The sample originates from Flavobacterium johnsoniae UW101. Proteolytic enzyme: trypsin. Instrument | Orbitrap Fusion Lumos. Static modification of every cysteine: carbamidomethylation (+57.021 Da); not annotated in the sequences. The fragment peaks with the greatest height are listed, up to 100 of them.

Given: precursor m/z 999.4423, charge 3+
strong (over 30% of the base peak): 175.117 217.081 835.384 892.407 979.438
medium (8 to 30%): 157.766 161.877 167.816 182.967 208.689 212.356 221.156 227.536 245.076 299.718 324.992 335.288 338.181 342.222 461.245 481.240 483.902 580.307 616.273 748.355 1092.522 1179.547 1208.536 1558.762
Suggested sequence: DENGNITEIHVTYDTDSLSGSGTEASQR
Estimated confidence: good, 90%
Lower-ranked matches: none in contention
Modifications: none; Monoisotopic mass: 2995.3279 Da; Error: -7.6 ppm; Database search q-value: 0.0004; Species: Flavobacterium johnsoniae; Neutral mass: 2995.305 Da; Residues whose order the peaks leave open: D1-E2, N3-D16, G22-E24, A25-Q27
Marked peaks: 175.117 -> y1, 217.081 -> a2, 245.076 -> b2, 338.181 -> HVT internal, 461.245 -> y4, 481.240 -> TEIH internal, 748.355 -> y7, 835.384 -> y8, 892.407 -> y9, 979.438 -> y10, 1092.522 -> y11, 1179.547 -> y12